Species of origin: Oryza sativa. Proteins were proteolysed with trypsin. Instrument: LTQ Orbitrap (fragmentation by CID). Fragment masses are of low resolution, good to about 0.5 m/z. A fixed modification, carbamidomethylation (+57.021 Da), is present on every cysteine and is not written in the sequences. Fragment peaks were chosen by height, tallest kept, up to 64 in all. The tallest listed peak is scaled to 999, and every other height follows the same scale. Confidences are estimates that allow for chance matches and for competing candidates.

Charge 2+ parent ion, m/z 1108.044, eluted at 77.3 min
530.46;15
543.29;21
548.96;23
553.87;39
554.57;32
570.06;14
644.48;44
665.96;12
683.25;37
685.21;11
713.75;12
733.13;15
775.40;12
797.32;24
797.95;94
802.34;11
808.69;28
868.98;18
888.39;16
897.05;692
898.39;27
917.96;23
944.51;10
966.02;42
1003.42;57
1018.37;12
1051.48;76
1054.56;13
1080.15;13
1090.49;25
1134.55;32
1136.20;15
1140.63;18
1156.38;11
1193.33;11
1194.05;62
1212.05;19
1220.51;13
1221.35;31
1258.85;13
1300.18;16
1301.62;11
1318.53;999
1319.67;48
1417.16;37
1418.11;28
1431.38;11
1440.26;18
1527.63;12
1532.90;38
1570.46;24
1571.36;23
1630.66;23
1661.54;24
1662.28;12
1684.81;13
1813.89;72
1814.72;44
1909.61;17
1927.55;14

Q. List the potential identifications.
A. (ac)-AAAANLEDVPSMDLMNELLR (confidence 99%)

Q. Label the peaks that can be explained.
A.
* 644.48 = y5
* 1003.42 = y8
* 1134.55 = y9
* 1221.35 = y10
* 1318.53 = y11
* 1532.90 = y13
* 1661.54 = y14
* 1051.48 = y19^2
* 683.25 = b7
* 797.95 = b8
* 897.05 = b9
* 1319.67 = y11+i

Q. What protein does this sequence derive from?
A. Adenylate kinase 4 (ADK-B, Q08480), residues 2 to 21.

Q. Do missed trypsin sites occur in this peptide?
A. Count: 0.

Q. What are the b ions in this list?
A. b7, b8 and b9.

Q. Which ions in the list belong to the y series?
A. y5, y8, y9, y10, y11, y13, y14 and y19.